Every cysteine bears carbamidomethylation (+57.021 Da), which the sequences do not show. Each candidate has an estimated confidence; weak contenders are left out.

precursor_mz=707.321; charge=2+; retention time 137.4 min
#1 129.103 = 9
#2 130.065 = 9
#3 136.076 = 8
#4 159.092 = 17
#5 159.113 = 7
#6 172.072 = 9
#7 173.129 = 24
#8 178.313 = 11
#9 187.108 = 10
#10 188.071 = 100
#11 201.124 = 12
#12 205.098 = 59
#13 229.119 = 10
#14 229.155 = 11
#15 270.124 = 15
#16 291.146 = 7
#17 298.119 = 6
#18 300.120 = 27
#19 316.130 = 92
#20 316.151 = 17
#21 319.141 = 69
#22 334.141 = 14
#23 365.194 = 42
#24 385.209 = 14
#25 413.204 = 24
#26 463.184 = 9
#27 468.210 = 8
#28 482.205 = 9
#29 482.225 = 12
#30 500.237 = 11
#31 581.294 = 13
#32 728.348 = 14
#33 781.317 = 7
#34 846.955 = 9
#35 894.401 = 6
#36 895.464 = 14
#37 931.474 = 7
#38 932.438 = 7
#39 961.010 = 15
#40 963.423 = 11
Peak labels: 205.098 (y1); 334.141 (y2); 932.438 (y8); 172.072 (b2); 319.141 (b3); 482.205 (b4); 781.317 (b7); 894.401 (b8); 316.130 (y2-H2O); 963.423 (b9-H2O); 291.146 (a3); 159.113 (internal SV-CO); 173.129 (internal IS-CO); 187.108 (internal SV); 201.124 (internal IS); 229.119 (internal DI); 300.120 (internal PSD); 316.151 (internal SDI); 413.204 (internal PSDI); 463.184 (internal YPSD); 500.237 (internal PSDIS); 136.076 (immonium Y); 159.092 (immonium W)
Suggested sequence: NGFYPSDISVEW 99%
Chemical formula: C66H88N14O21; Measured neutral mass: 1412.627 Da; Termini: one end was not made by the enzyme; Stretches of unproven order: N1-G2, P5-D7, S9-V10

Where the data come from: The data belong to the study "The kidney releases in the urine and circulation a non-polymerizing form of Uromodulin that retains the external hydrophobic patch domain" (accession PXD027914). Sampled organism(s): Homo sapiens. The sample: method: Orbitrap Fusion Lumos, chymotrypsin digest, EThcD. Digestion of the proteins employed chymotrypsin. Fragmentation used: HCD.